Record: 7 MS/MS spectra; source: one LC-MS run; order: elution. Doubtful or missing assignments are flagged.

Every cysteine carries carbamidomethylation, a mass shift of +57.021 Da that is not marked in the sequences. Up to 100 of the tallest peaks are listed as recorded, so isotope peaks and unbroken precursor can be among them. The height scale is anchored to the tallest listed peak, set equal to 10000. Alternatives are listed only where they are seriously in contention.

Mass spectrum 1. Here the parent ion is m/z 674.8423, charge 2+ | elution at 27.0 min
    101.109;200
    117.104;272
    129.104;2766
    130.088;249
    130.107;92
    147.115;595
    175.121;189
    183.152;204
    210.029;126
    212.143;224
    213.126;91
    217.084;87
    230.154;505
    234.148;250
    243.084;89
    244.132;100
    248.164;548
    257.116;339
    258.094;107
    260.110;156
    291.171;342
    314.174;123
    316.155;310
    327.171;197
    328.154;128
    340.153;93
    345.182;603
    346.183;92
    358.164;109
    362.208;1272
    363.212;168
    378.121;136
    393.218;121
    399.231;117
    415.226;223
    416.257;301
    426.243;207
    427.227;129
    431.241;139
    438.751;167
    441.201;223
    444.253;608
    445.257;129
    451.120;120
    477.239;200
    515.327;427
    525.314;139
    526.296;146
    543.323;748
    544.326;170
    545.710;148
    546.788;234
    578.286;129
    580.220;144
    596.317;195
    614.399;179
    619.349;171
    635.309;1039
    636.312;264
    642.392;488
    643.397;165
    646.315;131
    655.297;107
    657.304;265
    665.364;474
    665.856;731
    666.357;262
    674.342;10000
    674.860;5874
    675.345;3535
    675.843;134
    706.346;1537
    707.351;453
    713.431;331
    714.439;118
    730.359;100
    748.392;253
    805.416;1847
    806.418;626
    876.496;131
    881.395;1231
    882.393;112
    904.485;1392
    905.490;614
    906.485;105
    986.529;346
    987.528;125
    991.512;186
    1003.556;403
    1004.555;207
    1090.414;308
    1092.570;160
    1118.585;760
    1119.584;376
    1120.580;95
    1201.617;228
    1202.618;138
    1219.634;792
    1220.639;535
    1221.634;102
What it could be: {"(fo)-EVTDKEGNTVTK": "very low, 35%"}
Peak identities: 147.12 y1 | 248.16 y2 | 619.35 y6 | 748.39 y7 | 876.50 y8 | 438.75 y8^2 | 991.51 y9 | 1092.57 y10 | 546.79 y10^2 | 596.32 y11^2 | 257.12 b2 | 358.16 b3 | 129.10 y1-H2O | 130.09 y1-NH3 | 230.15 y2-H2O | 340.15 b3-H2O | 101.11 immonium K | 130.11 y1-H2O+i

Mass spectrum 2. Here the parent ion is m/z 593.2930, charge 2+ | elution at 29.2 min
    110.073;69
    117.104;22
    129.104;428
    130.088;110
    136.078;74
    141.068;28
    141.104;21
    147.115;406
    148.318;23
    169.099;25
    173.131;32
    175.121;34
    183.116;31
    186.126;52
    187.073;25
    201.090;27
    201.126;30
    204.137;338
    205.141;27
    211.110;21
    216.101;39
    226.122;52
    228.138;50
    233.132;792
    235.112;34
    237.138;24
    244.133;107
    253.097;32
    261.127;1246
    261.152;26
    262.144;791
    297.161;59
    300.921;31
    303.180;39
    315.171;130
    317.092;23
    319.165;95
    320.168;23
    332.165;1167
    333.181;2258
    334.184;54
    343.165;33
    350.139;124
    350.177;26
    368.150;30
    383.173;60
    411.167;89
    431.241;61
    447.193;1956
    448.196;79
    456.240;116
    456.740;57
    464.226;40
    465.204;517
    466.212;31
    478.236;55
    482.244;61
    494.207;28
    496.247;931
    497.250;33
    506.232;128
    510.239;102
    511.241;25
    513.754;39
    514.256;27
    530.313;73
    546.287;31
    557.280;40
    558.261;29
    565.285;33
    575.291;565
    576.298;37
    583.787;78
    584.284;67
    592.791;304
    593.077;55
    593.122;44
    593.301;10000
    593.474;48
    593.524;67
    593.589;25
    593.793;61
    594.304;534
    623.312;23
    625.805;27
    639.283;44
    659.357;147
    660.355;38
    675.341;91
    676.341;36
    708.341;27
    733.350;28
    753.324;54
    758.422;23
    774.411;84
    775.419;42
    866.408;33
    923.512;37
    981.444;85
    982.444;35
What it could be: {"DKNYVVM(ox)DGK via the M+1 peak": "low, 40%"}
Peak identities: 147.12 y1 | 204.14 y2 | 319.17 y3 | 244.13 b2 | 981.44 b8 | 129.10 y1-H2O | 130.09 y1-NH3 | 186.13 y2-H2O | 226.12 b2-H2O | 583.79 parent-H2O^2 | 592.79 parent^2 | 136.08 immonium Y | 205.14 y2+i | 320.17 y3+i | 584.28 parent-H2O^2+i | 982.44 b8+i

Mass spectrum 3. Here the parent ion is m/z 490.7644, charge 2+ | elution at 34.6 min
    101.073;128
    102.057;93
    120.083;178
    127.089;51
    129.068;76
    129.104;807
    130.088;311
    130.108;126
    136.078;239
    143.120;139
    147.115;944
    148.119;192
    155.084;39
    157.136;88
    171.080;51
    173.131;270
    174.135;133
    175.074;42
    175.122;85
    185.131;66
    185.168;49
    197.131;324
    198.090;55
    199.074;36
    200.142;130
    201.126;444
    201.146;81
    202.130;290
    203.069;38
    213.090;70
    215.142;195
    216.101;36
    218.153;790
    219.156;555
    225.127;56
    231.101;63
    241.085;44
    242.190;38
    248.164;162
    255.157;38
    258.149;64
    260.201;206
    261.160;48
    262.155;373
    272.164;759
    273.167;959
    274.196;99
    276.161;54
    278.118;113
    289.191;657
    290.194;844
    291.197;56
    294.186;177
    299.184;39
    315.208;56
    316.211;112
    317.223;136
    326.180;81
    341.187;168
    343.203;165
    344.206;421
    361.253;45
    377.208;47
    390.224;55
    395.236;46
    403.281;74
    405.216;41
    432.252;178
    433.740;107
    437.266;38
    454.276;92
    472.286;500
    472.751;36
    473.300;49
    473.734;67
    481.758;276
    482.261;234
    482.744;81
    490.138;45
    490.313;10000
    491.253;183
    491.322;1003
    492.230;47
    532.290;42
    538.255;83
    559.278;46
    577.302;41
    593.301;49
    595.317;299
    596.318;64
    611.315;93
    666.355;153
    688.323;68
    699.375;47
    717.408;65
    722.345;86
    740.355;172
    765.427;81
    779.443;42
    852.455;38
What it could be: {"QSGIYN(deam)GLK": "high, 99%"}
Calculated mass: 979.4975 Da
Share of listed intensity explained: 16%
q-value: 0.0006
Peak identities: 147.12 y1 | 260.20 y2 | 317.22 y3 | 432.25 y4 | 595.32 y5 | 765.43 y7 | 852.46 y8 | 216.10 b2 | 129.10 y1-H2O | 130.09 y1-NH3 | 242.19 y2-H2O | 198.09 b2-H2O | 199.07 b2-NH3 | 101.07 a1 | 481.76 parent-H2O^2 | 136.08 immonium Y | 130.11 y1-H2O+i | 148.12 y1+i | 482.26 parent-H2O^2+i | 596.32 y5+i

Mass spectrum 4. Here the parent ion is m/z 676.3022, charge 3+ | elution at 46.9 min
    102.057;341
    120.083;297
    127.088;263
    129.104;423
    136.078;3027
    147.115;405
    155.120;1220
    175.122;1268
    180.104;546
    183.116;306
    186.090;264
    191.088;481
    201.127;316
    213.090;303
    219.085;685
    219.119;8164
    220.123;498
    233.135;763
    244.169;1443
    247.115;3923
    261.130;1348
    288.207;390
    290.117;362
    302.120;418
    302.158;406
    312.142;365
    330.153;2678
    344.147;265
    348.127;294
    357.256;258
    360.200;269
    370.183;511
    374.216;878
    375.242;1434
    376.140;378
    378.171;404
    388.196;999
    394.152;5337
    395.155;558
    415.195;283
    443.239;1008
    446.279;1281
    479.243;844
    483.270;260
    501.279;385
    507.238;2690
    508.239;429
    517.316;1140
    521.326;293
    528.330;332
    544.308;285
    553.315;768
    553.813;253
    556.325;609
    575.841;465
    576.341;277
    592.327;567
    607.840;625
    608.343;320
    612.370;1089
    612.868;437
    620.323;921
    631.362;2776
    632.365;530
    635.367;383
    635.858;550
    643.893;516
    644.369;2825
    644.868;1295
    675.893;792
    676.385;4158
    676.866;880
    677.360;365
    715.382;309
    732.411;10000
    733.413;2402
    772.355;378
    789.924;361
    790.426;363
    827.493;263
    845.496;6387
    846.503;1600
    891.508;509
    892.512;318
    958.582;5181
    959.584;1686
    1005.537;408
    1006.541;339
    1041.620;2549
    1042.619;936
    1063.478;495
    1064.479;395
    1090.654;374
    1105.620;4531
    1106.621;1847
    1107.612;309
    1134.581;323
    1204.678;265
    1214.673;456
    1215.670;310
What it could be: {"N(deam)GYNADLDVYQDAMHNGK via the M+1 peak": "very low, 25%", "NGYN(deam)ADLDVYQDAMHNGK via the M+1 peak": "very low, 10%"}
Peak identities (top candidate): 147.12 y1 | 772.36 y7 | 1063.48 y9 | 129.10 y1-H2O | 136.08 immonium Y | 1064.48 y9+i

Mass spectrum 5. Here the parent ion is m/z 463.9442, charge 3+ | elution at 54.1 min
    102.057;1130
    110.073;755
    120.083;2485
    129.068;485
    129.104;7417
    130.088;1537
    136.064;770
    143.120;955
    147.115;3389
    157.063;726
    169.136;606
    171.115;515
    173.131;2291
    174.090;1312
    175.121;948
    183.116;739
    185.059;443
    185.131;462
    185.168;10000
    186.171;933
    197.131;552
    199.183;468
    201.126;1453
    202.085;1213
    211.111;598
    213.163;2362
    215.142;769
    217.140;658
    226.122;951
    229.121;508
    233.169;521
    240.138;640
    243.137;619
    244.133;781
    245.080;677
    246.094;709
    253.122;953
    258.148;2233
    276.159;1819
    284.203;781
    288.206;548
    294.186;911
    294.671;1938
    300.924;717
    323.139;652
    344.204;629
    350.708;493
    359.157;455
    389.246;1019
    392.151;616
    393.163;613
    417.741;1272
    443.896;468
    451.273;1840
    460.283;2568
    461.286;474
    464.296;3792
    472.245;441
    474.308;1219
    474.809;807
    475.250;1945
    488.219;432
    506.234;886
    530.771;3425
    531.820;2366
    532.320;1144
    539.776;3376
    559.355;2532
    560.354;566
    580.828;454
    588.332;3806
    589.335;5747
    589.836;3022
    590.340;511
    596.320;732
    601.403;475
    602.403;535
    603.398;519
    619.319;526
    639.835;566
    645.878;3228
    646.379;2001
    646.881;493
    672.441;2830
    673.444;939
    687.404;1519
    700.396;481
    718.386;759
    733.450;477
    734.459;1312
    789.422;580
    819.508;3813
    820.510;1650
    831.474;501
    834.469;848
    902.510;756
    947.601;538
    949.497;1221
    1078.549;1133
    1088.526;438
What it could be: {"VLN(deam)DKFLVALEK": "high, 99%"}
Calculated mass: 1388.7915 Da
Share of listed intensity explained: 59%
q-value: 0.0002
Peak identities: 147.12 y1 | 276.16 y2 | 389.25 y3 | 460.28 y4 | 559.36 y5 | 672.44 y6 | 819.51 y7 | 947.60 y8 | 474.31 y8^2 | 531.82 y9^2 | 589.34 y10^2 | 645.88 y11^2 | 213.16 b2 | 718.39 b6 | 831.47 b7 | 129.10 y1-H2O | 130.09 y1-NH3 | 258.15 y2-H2O | 580.83 y10-NH3^2 | 185.17 a2 | 143.12 internal VA-CO | 171.12 internal VA | 185.13 internal AL | 201.13 internal LN(deam)-CO | 215.14 internal LE-CO | 229.12 internal LN(deam) | 243.14 internal LE | 244.13 internal DK | 284.20 internal LVA | 472.25 internal LN(deam)DK | 506.23 internal N(deam)DKF | 102.06 immonium E | 120.08 immonium F | 186.17 a2+i | 461.29 y4+i | 474.81 y8^2+i | 532.32 y9^2+i | 560.35 y5+i | 589.84 y10^2+i | 590.34 y10^2+2i | 646.38 y11^2+i | 646.88 y11^2+2i | 673.44 y6+i | 820.51 y7+i

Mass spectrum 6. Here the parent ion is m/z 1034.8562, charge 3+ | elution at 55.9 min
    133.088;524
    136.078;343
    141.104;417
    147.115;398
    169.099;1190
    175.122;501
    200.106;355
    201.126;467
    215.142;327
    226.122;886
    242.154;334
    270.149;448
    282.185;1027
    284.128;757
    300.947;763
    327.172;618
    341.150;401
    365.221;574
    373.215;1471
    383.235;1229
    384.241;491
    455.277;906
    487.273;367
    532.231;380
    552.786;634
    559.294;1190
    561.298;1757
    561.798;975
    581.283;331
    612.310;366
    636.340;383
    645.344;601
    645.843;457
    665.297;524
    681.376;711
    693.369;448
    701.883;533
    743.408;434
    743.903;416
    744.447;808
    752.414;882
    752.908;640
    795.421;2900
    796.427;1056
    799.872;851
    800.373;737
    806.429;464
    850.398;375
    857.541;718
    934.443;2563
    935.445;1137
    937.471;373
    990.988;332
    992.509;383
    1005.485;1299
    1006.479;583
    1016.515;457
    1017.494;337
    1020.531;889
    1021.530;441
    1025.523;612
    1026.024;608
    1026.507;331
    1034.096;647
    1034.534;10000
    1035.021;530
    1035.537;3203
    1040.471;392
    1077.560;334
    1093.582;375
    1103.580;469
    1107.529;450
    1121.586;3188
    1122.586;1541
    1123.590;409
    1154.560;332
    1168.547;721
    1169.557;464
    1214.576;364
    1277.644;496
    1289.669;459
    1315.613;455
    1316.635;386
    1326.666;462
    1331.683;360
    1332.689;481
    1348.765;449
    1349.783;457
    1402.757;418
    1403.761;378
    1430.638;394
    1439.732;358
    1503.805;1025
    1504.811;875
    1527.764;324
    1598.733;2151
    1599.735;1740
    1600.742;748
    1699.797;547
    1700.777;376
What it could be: {"RVQAPENPQTPALTPADFYAPYDWPEK via the M+1 peak": "high, 99%"}
Calculated mass: 3100.4931 Da
Share of listed intensity explained: 60%
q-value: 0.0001
Peak identities: 147.12 y1 | 373.22 y3 | 559.29 y4 | 934.44 y7 | 1005.49 y8 | 1168.55 y9 | 1315.61 y10 | 1430.64 y11 | 1598.73 y13 | 799.87 y13^2 | 1699.80 y14 | 850.40 y14^2 | 990.99 y17^2 | 455.28 b4 | 681.38 b6 | 795.42 b7 | 1020.53 b9 | 1121.59 b10 | 561.30 b10^2 | 1289.67 b12 | 645.34 b12^2 | 1402.76 b13 | 701.88 b13^2 | 1503.81 b14 | 752.41 b14^2 | 1103.58 b10-H2O | 552.79 b10-NH3^2 | 636.34 b12-H2O^2 | 693.37 b13-NH3^2 | 743.41 b14-H2O^2 | 141.10 internal AP-CO | 169.10 internal AP | 200.11 internal QA | 215.14 internal LT | 226.12 internal PQ | 270.15 internal TPA | 282.19 internal PAL | 284.13 internal PAD | 327.17 internal PQT | 341.15 internal PEN | 383.24 internal TPAL | 136.08 immonium Y | 384.24 internal TPAL+i | 561.80 b10^2+i | 645.84 b12^2+i | 743.90 b14-H2O^2+i | 796.43 b7+i | 800.37 y13^2+i | 935.45 y7+i | 1021.53 b9+i | 1122.59 b10+i | 1123.59 b10+2i | 1169.56 y9+i | 1403.76 b13+i | 1504.81 b14+i | 1599.74 y13+i | 1600.74 y13+2i

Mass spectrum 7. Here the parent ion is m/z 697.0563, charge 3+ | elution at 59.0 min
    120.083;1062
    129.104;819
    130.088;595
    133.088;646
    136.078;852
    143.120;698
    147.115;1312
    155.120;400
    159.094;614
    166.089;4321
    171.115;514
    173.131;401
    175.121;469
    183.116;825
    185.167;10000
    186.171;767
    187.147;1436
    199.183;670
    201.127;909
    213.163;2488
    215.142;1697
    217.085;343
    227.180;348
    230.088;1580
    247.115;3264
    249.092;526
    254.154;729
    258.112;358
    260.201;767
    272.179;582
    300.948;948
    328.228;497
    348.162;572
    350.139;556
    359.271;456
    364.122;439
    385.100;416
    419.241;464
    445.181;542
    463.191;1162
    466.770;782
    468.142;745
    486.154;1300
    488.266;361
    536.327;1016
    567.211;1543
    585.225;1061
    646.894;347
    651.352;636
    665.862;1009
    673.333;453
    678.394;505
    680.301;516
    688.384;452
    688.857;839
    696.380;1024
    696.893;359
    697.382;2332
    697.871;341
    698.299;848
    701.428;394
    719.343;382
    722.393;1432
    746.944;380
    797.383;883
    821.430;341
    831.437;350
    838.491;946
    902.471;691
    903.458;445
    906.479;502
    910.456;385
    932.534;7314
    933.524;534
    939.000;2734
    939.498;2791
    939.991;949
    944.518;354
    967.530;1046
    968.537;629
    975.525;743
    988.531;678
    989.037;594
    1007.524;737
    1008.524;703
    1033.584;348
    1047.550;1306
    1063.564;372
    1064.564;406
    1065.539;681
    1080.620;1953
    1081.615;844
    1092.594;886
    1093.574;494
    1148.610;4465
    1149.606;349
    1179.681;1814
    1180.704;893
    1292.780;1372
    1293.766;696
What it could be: {"LVDN(-nh3)GDTVLVIEHNLDVIK": "medium, 70%"}
Peak identities: 147.12 y1 | 260.20 y2 | 359.27 y3 | 701.43 y6 | 838.49 y7 | 967.53 y8 | 1080.62 y9 | 1179.68 y10 | 1292.78 y11 | 646.89 y11^2 | 746.94 y13^2 | 939.00 y17^2 | 988.53 y18^2 | 213.16 b2 | 797.38 b8 | 910.46 b9 | 129.10 y1-H2O | 130.09 y1-NH3 | 680.30 b7-H2O | 906.48 b17-H2O^2 | 185.17 a2 | 186.17 a2+i | 939.50 y17^2+i | 968.54 y8+i | 989.04 y18^2+i | 1081.62 y9+i

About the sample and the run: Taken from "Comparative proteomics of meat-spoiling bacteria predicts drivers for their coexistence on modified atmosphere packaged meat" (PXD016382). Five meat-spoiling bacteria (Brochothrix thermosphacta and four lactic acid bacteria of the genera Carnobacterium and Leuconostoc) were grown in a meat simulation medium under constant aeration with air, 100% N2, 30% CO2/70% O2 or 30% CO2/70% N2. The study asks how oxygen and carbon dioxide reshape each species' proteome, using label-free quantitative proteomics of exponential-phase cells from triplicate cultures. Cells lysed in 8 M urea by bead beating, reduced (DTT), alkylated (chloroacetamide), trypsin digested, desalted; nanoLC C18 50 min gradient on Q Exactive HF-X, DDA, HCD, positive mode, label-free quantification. Proteins were digested with trypsin. Fragmentation was carried out by HCD, with Q Exactive HF-X as the instrument.